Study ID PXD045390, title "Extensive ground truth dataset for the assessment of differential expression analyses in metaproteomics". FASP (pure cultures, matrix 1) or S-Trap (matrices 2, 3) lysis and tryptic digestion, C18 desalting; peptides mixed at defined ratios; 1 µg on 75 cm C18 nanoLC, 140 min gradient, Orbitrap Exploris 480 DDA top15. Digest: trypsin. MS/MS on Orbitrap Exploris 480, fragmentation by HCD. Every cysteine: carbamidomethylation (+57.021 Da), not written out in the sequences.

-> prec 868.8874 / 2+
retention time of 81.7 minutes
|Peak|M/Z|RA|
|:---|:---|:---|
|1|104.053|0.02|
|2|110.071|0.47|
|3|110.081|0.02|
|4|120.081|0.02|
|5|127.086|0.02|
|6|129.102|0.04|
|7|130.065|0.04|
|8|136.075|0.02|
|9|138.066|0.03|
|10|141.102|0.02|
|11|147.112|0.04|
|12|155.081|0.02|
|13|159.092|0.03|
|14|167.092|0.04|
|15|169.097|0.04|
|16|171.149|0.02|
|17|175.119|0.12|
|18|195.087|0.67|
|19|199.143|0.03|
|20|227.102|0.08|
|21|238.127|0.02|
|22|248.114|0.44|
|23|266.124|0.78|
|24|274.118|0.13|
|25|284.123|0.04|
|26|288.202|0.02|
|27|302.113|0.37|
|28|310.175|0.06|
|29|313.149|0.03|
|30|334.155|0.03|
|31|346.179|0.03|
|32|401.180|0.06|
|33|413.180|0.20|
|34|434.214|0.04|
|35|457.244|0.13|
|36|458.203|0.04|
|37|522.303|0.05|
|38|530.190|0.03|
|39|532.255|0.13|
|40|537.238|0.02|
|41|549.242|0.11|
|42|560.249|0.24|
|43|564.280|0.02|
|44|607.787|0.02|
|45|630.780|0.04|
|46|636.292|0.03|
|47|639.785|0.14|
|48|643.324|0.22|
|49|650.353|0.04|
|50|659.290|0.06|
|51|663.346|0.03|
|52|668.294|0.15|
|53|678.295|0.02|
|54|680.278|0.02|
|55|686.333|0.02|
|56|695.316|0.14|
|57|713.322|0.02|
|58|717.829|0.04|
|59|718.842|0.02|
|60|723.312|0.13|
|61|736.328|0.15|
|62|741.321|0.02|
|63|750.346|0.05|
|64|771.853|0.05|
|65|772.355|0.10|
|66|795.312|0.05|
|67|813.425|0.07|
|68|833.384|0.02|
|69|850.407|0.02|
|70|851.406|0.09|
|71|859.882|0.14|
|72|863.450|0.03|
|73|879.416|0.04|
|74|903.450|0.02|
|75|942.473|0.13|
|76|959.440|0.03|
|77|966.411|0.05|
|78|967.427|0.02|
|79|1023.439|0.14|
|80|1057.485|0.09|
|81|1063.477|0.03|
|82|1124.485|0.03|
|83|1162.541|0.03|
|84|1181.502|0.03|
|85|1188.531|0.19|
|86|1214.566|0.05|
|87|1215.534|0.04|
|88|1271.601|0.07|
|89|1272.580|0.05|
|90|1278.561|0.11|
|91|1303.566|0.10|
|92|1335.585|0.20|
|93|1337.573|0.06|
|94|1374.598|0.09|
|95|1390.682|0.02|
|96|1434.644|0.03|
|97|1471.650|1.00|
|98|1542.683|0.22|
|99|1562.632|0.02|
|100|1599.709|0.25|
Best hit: HGAPADMDEYQSFLR
Certainty: confident
Modified residues: none | Calculated monoisotopic mass: 1735.7624 Da | Mass error: -1.2 ppm | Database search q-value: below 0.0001 | Precursor neutral mass: 1735.760 Da
Matched peaks: M immonium 104.053, H immonium 110.071, F immonium 120.081, Y immonium 136.075, int AP-CO 141.102, a2 167.092, int AP 169.097, y1 175.119, b2 195.087, a3 238.127, b3-H2O 248.114, b3 266.124, int PAD 284.123, y2 288.202, b5 434.214, y4 522.303, int PADMD 530.190, b6 549.242, b7 680.278, y12²⁺ 736.328, y13²⁺ 771.853, b8 795.312, y6 813.425, prec-H2O²⁺ 859.882, y7 942.473, y8 1057.485, y9 1188.531, y10 1303.566, y11 1374.598, y12 1471.650, y13 1542.683, y14 1599.709
Further peaks fit a co-eluting peptide: DWVGPGTGSEGEM[+15.9949]LER (2+), giving b2 302.113, b3 401.180, b4 458.203, y4 564.280, b7 713.322, y6 750.346, y8 966.411, y9 1023.439, y10 1124.485, y11 1181.502, y12 1278.561, y13 1335.585, y14 1434.644